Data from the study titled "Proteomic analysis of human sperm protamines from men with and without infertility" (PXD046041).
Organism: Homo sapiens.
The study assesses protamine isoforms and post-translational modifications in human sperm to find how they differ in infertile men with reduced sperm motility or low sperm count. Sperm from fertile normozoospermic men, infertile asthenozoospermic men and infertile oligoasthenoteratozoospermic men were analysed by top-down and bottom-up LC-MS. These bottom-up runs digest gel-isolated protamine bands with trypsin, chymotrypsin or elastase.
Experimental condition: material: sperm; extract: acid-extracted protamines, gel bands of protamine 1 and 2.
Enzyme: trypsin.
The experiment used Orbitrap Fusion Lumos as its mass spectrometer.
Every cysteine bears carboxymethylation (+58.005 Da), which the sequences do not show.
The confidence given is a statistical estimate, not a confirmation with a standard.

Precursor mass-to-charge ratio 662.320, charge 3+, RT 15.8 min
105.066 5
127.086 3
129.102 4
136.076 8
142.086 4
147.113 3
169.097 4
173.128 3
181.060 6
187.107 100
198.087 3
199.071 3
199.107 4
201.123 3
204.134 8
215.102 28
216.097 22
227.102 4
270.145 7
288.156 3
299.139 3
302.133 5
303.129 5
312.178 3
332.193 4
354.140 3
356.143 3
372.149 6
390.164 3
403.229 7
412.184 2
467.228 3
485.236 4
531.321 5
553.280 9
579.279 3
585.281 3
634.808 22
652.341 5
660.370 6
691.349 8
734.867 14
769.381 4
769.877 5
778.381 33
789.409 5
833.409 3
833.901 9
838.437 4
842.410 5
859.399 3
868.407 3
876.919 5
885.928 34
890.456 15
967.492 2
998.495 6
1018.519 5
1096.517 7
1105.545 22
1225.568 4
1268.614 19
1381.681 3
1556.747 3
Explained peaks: 187.107 [a(2)]; 885.928 [y(16)(2+)]; 778.381 [y(14)(2+)]; 215.102 [b(2)]; 1105.545 [y(10)]; 634.808 [y(11)(2+)]; 216.097 [internal SQ]; 1268.614 [y(11)]; 890.456 [y(8)]; 734.867 [y(13)(2+)]; 553.280 [y(10)(2+)]; 833.901 [y(15)-17(2+)]; 204.134 [y(2)]; 136.076 [Y immonium]; 691.349 [y(12)(2+)]; 403.229 [y(4)]; 270.145 [internal SSI-18]; 660.370 [y(6)]; 789.409 [y(7)]; 876.919 [y(16)-18(2+)]; 303.129 [internal SQS]; 302.133 [b(3)]; 531.321 [y(5)]; 769.877 [y(14)-18(2+) iso1]; 1018.519 [y(9)]; 842.410 [y(15)(2+)]; 129.102 [y(1)-18]; 332.193 [y(3)]; 769.381 [y(14)-18(2+)]; 288.156 [internal SSI]; 833.409 [y(15)-18(2+)]; 147.113 [y(1)]; 390.164 [internal SQSS]; 198.087 [internal SQ-18]; 1381.681 [y(12)]; 201.123 [internal SI]; 173.128 [internal SI-28]; 412.184 [b(4)-18]
Peptide call: DVSQSSIYSQTEEKAQGK
Conf.: 99%
Could also be: nothing close
Share of listed intensity explained: 82%
Backbone bonds with an ion: 16 of 17
Protein: Semenogelin-1 (SEMG1, P04279)
Location: 308-325
Neutral mass: 1983.938 Da
Residues whose order the peaks leave open: D1-V2